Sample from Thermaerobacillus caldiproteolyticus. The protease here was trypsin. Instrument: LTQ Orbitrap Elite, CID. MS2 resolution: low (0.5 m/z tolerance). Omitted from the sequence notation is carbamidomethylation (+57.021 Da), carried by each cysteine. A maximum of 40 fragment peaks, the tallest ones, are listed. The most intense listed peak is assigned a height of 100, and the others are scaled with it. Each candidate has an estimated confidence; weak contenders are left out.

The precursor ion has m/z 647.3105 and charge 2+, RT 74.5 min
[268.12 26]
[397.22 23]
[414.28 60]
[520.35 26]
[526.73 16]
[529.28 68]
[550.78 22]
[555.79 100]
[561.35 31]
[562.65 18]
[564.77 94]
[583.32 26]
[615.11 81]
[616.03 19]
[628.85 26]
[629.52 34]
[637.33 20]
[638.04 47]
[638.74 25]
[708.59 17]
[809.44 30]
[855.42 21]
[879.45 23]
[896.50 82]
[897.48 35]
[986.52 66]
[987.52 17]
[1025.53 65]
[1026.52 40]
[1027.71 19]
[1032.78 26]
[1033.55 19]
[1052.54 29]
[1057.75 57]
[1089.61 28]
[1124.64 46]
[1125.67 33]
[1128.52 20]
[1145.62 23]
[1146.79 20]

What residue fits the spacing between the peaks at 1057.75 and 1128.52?
The distance between the peaks is 70.77, which fits the residue mass of alanine (A), 71.04.

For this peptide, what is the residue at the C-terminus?
The residue is phenylalanine (F).

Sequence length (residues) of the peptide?
13 residues.

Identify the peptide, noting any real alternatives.
GAIDDKGPTMAAF (99%)

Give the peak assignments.
526.73  y10^2
529.28  b11^2
583.32  b6-NH3 or y11^2
637.33  y6
638.04  parent-H2O^2
855.42  b9
986.52  b10
987.52  b10 M+1
1052.54  y10
1057.75  b11
1128.52  b12

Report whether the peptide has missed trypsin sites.
Missed cleavages: 1; C-terminal to K6.

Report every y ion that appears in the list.
y6 and y10.

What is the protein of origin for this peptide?
Succinyl-diaminopimelate desuccinylase (HNR31_000615, A0A7W0BXB9), residues 116 to 128.